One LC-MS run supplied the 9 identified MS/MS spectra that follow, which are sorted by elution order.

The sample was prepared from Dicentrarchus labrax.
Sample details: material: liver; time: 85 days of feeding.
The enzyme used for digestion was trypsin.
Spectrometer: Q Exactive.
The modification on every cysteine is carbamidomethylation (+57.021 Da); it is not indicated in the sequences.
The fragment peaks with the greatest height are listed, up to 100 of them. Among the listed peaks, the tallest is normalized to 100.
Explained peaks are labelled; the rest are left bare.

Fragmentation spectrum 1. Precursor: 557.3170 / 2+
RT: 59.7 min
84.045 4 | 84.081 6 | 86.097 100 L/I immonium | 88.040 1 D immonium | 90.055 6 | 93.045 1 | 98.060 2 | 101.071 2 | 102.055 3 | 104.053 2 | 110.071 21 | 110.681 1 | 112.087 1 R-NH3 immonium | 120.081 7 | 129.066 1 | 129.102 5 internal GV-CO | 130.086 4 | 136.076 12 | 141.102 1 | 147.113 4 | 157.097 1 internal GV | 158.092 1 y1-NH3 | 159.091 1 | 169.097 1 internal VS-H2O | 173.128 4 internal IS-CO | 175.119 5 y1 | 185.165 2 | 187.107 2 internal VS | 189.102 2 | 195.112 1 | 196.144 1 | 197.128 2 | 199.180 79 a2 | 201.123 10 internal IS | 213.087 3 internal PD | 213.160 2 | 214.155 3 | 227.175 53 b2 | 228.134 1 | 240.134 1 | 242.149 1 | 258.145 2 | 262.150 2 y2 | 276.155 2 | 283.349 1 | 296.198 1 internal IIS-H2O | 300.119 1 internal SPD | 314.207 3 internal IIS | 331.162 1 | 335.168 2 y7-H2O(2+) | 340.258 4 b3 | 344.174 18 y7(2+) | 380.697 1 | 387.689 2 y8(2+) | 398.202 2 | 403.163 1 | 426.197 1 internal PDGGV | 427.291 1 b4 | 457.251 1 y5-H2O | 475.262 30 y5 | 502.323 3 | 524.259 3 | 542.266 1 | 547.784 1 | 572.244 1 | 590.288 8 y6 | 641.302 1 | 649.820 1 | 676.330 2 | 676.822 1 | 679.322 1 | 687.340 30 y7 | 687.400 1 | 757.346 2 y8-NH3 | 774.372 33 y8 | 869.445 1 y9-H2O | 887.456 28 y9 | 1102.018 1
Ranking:
#1 LIISPDGGVSR 99%

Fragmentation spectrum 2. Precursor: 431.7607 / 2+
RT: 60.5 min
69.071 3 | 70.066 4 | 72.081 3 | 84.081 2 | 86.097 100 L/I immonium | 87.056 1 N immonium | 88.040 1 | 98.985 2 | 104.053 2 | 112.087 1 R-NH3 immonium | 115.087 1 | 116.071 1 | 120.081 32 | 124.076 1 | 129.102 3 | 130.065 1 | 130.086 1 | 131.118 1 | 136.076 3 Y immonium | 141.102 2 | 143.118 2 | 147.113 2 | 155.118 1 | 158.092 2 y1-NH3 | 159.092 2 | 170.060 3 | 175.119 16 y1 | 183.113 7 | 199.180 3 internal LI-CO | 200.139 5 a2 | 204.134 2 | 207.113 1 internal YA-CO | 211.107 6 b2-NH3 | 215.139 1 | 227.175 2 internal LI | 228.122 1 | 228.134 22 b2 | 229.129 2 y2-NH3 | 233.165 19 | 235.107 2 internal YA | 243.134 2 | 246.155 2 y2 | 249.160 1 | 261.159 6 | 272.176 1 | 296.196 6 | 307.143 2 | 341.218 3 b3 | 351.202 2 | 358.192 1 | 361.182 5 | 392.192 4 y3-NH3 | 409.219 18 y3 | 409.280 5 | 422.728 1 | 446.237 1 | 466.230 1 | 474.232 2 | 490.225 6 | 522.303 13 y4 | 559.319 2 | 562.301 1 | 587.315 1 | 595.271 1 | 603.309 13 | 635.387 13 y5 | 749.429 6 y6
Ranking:
#1 INLIYAR 99%

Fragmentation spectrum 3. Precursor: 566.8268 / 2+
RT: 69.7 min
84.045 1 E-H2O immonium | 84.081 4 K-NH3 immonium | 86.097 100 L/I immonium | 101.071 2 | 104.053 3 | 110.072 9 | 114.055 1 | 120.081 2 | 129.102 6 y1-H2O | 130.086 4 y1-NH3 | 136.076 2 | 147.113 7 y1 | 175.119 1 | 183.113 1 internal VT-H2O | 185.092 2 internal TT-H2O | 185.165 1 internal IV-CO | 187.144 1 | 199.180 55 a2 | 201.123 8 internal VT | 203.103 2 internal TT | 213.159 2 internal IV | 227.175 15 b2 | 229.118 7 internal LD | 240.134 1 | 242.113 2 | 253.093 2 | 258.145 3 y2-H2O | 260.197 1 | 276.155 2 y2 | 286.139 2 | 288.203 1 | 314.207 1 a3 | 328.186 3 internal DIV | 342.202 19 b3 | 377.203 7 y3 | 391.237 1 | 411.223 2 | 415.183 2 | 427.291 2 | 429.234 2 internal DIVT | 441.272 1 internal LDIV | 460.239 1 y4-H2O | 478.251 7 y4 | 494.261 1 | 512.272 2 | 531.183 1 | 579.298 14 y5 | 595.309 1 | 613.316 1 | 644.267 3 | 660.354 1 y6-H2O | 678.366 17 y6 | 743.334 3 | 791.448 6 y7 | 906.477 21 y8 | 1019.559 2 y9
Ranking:
#1 LLDIVTTTEK 99%

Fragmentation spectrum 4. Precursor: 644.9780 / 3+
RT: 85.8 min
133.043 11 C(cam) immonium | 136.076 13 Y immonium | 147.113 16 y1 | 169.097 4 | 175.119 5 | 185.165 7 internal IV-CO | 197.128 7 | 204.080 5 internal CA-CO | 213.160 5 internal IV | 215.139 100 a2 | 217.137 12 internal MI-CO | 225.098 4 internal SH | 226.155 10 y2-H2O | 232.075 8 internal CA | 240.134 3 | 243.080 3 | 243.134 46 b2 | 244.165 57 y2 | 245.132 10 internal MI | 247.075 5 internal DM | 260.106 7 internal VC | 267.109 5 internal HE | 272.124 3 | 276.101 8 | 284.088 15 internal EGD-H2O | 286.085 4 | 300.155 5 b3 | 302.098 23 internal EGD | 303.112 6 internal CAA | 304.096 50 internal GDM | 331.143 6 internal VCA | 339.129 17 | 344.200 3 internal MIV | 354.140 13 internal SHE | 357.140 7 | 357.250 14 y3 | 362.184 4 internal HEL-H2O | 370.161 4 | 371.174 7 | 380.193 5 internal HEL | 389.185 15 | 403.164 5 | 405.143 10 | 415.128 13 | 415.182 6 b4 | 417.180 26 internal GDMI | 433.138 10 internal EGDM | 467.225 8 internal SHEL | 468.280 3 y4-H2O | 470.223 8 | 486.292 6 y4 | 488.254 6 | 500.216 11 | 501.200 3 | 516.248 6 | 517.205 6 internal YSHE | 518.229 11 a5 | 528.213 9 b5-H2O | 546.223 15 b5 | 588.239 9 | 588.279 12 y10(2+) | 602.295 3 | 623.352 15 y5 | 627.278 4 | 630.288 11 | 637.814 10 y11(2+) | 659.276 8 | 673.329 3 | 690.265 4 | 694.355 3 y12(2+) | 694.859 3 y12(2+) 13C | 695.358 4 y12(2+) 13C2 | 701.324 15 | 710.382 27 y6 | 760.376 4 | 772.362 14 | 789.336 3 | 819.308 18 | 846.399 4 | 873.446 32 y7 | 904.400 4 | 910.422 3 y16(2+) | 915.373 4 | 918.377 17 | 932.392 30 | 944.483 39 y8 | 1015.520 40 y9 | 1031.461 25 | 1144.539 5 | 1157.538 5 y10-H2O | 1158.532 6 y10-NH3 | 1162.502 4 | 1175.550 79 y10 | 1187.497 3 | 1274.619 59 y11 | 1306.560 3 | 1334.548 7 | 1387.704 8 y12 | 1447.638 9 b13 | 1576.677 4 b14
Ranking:
#1 IEGDMIVCAAYSHELPK 99%

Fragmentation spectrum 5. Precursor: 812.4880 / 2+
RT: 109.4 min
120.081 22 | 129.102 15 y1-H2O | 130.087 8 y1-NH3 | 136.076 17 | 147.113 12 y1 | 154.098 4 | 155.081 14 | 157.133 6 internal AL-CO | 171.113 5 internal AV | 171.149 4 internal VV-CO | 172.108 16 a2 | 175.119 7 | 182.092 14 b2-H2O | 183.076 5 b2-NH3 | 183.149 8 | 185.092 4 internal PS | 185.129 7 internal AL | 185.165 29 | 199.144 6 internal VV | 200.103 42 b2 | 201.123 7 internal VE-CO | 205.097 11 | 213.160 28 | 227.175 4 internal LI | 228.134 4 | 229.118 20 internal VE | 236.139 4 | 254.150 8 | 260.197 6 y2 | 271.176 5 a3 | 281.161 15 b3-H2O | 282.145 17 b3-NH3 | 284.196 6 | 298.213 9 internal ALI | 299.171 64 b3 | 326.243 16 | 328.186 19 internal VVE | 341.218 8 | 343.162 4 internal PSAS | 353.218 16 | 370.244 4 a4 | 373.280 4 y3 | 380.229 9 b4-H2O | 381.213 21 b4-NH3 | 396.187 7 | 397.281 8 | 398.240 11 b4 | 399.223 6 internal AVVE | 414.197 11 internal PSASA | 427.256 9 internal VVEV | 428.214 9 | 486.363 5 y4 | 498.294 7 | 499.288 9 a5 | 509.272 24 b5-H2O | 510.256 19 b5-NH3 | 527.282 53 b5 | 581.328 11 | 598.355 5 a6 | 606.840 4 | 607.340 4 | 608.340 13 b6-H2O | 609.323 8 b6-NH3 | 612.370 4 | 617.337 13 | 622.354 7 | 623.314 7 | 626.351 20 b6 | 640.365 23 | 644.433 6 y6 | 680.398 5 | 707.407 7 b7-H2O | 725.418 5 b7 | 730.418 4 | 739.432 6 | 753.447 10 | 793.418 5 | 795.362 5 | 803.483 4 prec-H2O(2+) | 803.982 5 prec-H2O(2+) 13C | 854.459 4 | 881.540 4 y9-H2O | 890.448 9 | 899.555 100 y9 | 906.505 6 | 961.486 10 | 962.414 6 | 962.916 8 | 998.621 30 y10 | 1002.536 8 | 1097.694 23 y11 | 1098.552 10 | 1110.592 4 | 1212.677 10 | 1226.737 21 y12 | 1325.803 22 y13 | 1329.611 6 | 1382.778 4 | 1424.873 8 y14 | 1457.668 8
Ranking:
#1 QAVVEVVPSASALIIK 99%

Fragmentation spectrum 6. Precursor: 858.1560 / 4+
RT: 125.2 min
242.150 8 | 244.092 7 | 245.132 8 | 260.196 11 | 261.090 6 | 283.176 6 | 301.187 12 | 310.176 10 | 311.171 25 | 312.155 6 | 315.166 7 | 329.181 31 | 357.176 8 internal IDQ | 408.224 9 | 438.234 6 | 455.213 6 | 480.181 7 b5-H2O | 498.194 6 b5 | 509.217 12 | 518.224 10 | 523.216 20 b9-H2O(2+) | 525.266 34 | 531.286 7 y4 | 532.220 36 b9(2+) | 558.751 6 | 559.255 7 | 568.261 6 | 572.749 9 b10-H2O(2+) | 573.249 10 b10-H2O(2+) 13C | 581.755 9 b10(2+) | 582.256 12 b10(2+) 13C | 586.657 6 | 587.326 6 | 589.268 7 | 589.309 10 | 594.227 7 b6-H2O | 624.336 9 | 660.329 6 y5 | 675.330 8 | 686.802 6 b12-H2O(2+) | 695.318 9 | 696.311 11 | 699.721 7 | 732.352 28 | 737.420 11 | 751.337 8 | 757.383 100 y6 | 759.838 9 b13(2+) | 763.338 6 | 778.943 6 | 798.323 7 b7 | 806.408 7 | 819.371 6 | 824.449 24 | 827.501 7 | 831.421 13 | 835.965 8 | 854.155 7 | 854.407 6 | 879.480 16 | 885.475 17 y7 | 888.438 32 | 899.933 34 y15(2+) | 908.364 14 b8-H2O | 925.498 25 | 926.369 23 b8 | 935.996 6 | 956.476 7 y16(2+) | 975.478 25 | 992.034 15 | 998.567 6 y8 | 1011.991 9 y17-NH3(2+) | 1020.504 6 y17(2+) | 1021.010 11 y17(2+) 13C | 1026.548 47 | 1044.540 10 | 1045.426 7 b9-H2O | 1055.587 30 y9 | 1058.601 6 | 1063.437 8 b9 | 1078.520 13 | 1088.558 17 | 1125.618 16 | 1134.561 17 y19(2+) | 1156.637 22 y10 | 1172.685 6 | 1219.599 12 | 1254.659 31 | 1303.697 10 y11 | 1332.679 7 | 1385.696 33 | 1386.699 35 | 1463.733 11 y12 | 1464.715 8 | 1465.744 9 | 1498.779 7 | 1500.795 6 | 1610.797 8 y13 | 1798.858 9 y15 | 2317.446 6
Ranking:
#1 EGSSHNWQHVIDQIGMFCFTGLKPEQVER 99%

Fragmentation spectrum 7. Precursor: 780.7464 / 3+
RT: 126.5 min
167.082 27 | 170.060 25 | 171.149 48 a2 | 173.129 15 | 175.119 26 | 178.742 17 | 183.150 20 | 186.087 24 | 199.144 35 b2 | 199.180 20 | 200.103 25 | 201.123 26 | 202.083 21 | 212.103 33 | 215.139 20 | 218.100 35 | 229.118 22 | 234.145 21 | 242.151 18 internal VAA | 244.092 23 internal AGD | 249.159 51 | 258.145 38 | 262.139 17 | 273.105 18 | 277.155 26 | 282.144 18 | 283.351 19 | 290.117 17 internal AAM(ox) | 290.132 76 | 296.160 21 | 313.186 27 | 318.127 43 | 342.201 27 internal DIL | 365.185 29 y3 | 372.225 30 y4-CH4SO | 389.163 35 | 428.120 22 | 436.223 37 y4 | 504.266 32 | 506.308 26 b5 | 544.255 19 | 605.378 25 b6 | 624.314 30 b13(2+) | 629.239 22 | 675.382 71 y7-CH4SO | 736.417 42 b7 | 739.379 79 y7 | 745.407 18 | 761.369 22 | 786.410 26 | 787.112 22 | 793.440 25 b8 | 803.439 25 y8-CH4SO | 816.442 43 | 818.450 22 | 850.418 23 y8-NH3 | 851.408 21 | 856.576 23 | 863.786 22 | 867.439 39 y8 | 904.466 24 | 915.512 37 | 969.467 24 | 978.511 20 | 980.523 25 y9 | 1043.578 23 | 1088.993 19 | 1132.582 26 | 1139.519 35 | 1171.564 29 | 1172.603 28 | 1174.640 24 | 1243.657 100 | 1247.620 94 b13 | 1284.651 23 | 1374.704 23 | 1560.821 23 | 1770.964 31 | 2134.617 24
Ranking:
#1 VVGLHVMGPNAGDILQGFVAAM(ox)K 99%

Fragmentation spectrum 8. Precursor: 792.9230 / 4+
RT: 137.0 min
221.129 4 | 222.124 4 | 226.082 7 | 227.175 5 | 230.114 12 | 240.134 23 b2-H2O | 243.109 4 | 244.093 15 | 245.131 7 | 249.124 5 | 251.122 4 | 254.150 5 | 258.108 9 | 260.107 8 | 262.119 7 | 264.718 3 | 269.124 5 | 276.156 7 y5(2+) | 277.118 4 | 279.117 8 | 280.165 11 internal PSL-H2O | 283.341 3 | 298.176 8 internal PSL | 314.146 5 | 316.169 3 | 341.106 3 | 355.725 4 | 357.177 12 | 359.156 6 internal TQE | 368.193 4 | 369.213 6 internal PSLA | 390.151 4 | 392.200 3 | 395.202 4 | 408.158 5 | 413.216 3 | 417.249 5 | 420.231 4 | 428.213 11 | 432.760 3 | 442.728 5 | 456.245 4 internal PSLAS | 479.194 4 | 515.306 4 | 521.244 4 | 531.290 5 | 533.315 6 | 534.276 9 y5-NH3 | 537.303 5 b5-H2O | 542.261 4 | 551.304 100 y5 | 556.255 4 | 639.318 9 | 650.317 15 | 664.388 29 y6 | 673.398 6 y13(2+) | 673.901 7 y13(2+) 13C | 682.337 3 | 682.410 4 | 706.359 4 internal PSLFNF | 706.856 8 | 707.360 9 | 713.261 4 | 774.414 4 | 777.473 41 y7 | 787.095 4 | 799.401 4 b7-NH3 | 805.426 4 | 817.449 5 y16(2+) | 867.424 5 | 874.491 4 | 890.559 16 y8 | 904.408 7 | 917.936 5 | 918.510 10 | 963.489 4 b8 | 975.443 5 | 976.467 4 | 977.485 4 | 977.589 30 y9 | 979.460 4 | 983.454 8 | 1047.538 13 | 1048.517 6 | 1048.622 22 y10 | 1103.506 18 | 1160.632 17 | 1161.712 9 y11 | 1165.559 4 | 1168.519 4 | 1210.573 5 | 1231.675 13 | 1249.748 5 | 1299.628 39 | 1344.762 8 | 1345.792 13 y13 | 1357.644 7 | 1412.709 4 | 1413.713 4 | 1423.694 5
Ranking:
#1 EKPSLFNFTTQELSSNPSLASILIPAHAR 90%

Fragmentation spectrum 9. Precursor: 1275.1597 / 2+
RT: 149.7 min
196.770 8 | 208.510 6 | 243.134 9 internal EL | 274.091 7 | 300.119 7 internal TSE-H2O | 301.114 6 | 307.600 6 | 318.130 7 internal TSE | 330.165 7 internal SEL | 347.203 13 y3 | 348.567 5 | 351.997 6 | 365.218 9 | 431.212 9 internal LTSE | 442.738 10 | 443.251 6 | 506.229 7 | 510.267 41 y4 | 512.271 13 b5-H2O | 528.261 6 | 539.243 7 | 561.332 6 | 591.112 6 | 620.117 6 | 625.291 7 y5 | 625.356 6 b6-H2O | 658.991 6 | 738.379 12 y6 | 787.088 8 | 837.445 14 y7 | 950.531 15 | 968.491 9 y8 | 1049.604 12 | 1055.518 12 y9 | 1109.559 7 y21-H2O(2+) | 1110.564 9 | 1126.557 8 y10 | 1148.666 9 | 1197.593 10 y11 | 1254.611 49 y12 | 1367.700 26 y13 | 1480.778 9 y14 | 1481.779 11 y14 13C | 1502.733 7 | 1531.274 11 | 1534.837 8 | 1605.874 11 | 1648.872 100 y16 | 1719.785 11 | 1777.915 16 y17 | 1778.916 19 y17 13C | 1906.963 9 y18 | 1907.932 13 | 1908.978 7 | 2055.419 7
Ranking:
#1 VLTSELEEPALLGAASMVLDYATR 99%